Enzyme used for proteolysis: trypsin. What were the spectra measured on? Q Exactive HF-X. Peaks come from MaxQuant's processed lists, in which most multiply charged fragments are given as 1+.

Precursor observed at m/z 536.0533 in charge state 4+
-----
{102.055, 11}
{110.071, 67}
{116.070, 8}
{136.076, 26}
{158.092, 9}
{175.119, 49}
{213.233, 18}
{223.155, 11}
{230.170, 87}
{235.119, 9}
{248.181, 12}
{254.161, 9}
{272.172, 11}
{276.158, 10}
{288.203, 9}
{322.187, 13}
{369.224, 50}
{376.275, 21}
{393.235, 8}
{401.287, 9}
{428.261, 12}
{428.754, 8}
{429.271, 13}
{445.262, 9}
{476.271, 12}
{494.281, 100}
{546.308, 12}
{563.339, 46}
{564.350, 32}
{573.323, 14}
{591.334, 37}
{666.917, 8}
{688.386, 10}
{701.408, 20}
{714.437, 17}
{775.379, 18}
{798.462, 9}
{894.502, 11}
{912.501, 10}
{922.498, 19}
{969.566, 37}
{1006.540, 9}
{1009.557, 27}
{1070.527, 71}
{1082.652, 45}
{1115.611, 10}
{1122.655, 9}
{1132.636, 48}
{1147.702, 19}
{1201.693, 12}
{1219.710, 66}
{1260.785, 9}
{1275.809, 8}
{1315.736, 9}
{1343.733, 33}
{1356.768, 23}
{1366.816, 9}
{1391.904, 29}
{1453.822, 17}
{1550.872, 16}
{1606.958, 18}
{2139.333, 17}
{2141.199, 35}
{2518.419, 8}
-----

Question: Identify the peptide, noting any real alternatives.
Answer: (+229.16)-ASGTNDK(+229.16)PGGPHYILR [99%]

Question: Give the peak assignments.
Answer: {"110.071": "imm(H)", "136.076": "imm(Y)", "158.092": "y1-NH3", "175.119": "y1", "230.170": "cleaved tag", "288.203": "y2", "401.287": "y3", "445.262": "b3", "546.308": "b4", "564.350": "y4", "701.408": "y5", "775.379": "b6", "798.462": "y6", "912.501": "y8", "1009.557": "y9", "1115.611": "b7-NH3", "1132.636": "b7", "1315.736": "a10", "1343.733": "b10", "1366.816": "y10", "2141.199": "prec"}
Looks chimeric with: (+229.16)-YTPPPHHIGK(+229.16)GEPRP [z=4] - y1 116.070, y2 272.172, y3 369.224, b2 494.281, b3 591.334, b4 688.386, b6 922.498, y7 969.566, y8 1082.652, y9 1219.710, y10 1356.768, y11 1453.822, y12 1550.872